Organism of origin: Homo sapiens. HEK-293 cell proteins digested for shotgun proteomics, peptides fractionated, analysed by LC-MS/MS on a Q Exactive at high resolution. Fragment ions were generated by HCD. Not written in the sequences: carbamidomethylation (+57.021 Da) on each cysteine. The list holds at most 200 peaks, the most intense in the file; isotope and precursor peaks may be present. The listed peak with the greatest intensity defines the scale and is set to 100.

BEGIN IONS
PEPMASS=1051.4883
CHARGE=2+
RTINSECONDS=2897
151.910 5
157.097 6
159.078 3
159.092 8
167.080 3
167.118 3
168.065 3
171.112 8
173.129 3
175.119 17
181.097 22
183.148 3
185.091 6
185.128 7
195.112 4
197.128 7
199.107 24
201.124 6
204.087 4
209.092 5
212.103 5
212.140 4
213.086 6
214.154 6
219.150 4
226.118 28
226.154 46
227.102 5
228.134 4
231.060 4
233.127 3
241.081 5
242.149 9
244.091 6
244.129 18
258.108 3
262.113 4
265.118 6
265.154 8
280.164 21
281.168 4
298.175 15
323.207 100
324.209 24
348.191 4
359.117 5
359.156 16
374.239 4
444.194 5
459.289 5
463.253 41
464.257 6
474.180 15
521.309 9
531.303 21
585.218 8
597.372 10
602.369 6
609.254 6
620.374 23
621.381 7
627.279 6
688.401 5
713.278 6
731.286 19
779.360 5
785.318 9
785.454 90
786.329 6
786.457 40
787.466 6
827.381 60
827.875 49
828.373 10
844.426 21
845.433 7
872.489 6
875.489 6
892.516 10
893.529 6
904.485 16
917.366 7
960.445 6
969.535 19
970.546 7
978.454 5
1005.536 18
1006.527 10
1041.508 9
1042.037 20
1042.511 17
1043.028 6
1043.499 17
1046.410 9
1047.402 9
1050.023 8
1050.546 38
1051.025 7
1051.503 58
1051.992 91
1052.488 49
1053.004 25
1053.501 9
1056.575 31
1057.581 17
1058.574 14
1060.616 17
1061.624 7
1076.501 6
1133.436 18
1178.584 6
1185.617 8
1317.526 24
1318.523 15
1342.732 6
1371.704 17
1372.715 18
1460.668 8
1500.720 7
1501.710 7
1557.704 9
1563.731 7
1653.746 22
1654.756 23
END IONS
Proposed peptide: DKDDQEWESPSPPKPTVF (very high, 99%)
Modified residues: none; Chemical formula: C94H136N22O33; Calculated monoisotopic mass: 2100.9640 Da; Error: -0.9 ppm; Matched intensity: 41%; Backbone bonds with an ion: 13 of 17; Source protein: Death-associated protein 1 (DAP, P51397); Location: 41-58; Taxon: Homo sapiens; Stretches of unproven order: D1-K2, P13-K14, P15-T16, V17-F18
Explained peaks: 159.092 (Imm-W), 226.118 (b2-H2O), 227.102 (b2-NH3), 244.129 (b2), 265.154 (y2), 280.164 (int PTV-H2O), 281.168 (int PTV-H2O 13C), 298.175 (int PTV), 323.207 (int PPK), 324.209 (int PPK 13C), 348.191 (y3-H2O), 359.117 (int DDQ), 359.156 (b3), 463.253 (y4), 464.257 (y4 13C), 474.180 (b4), 521.309 (int PPKPT), 585.218 (b5-NH3), 620.374 (int PPKPTV), 621.381 (int PPKPTV 13C), 688.401 (y6), 713.278 (b6-H2O), 731.286 (b6), 785.454 (y7), 786.457 (y7 13C), 787.466 (y7 13C2), 872.489 (y8), 917.366 (b7), 960.445 (b17-NH3^2), 969.535 (y9), 970.546 (y9 13C), 1046.410 (b8), 1056.575 (y10), 1057.581 (y10 13C), 1133.436 (b9), 1185.617 (y11), 1317.526 (b11), 1318.523 (b11 13C), 1371.704 (y12), 1372.715 (y12 13C), 1500.720 (y13)